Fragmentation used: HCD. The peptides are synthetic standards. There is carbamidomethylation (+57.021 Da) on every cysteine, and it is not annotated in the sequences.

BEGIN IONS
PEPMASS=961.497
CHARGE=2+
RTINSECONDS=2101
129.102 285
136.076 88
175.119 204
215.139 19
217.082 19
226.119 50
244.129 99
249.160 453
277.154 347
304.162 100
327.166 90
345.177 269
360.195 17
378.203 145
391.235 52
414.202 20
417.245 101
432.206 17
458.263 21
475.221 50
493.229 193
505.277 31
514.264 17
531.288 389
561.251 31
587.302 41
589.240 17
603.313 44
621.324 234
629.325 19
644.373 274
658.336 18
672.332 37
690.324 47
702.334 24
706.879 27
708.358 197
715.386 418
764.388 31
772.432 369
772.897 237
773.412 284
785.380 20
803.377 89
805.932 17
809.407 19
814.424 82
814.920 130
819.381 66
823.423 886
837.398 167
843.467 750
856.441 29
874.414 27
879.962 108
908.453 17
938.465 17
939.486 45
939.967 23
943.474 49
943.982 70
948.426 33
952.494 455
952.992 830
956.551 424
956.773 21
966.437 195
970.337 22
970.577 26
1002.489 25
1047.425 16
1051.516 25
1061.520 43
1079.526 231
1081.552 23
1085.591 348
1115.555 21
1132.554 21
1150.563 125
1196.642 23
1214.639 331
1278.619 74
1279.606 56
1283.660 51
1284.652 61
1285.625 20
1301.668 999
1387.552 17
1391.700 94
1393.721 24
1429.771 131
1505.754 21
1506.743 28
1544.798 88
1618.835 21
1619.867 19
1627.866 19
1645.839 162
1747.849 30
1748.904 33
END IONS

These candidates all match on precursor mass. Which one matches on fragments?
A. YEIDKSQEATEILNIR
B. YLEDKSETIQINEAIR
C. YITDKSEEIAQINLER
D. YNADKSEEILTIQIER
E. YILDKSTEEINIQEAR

Chosen: C (YITDKSEEIAQINLER).

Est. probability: 99%
Annotated peaks: y1 at 175.119; y2 at 304.162; y3 at 417.245; y4 at 531.288; y5 at 644.373; y6 at 772.432; y7 at 843.467; y8 at 956.551; y9 at 1085.591; y10 at 1214.639; y11 at 1301.668; y12 at 1429.771; y12^2 at 715.386; y13 at 1544.798; y13^2 at 772.897; y14 at 1645.839; y14^2 at 823.423; y15^2 at 879.962; b2 at 277.154; b3 at 378.203; b4 at 493.229; b5 at 621.324; b6 at 708.358; b7 at 837.398; b8 at 966.437; b9 at 1079.526; b10 at 1150.563; b11 at 1278.619; b12 at 1391.700; b13 at 1505.754; b14 at 1618.835; y4-NH3 at 514.264; y11-H2O at 1283.660; y11-NH3 at 1284.652; y12-NH3^2 at 706.879; y13-NH3^2 at 764.388; y14-H2O^2 at 814.424; b3-H2O at 360.195; b4-H2O at 475.221; b5-H2O at 603.313; b7-H2O at 819.381; b8-H2O at 948.426; b9-H2O at 1061.520; b10-H2O at 1132.554; a2 at 249.160; a7 at 809.407; parent-H2O^2 at 952.494; parent-NH3^2 at 952.992; internal IT at 215.139; internal TD at 217.082; internal DK at 244.129; internal TDK-H2O at 327.166; internal TDK at 345.177; internal TDKS at 432.206; internal ITDK at 458.263; immonium Y at 136.076; y14-H2O^2+i at 814.920